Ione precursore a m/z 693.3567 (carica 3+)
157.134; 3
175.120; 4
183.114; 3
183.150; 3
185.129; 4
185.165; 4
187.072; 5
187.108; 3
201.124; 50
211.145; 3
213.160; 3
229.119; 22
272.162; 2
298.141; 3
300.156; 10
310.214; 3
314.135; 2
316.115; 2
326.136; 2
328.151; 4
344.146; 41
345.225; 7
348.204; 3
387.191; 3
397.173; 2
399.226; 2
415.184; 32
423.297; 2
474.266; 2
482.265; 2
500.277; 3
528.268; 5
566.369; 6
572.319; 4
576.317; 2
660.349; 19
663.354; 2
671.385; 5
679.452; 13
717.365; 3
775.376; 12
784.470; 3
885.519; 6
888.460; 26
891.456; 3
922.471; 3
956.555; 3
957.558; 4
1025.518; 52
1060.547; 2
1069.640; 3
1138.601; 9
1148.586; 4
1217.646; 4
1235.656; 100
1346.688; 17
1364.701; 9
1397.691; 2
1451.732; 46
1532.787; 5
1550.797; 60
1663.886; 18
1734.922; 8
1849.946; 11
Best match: DLDAIVSEPLHLDWEGLR (confidence 99%)
PTMs: none
Calculated mass: 2077.0480 Da
Precursor mass error: +0.1 ppm
Cleavages seen: 15 of 17
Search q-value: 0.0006
Stretches of unproven order: D1-L2, G16-L17
Peak assignments:
157.134: AI-CO internal
175.120: y1
183.150: PL-CO internal
185.129: AI internal
185.165: IV-CO internal
187.072: DA internal
187.108: VS internal
201.124: a2
211.145: PL internal
213.160: IV internal
229.119: b2
300.156: LDA internal
314.135: SEP internal
326.136: b3-H2O
344.146: b3
345.225: y3
348.204: PLH internal
387.191: a4
397.173: b4-H2O
399.226: DAIV internal
415.184: b4
474.266: y4
528.268: b5
576.317: PLHLD internal
660.349: y5
717.365: y12-H2O++
775.376: y6
888.460: y7
1025.518: y8
1138.601: y9
1217.646: y10-H2O
1235.656: y10
1346.688: y11-H2O
1364.701: y11
1451.732: y12
1532.787: y13-H2O
1550.797: y13
1663.886: y14
1734.922: y15
1849.946: y16

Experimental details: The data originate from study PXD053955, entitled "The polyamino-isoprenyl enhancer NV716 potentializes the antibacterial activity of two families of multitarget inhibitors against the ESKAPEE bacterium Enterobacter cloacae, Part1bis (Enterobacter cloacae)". The sample originates from Enterobacter cloacae. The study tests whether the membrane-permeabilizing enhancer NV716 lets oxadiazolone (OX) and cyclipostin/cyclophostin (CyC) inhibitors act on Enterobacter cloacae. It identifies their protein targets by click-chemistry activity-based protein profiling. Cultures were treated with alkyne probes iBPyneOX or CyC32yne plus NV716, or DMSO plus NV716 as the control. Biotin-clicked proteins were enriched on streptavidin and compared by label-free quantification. Recorded for this sample: strain: ATCC 23355; material: cell lysate; extract: streptavidin enrichment of click-labelled proteins. Digestion enzyme: trypsin. Spectrometer: Q Exactive Plus. Fragment peaks have been charge-reduced to 1+ wherever their charge could be determined.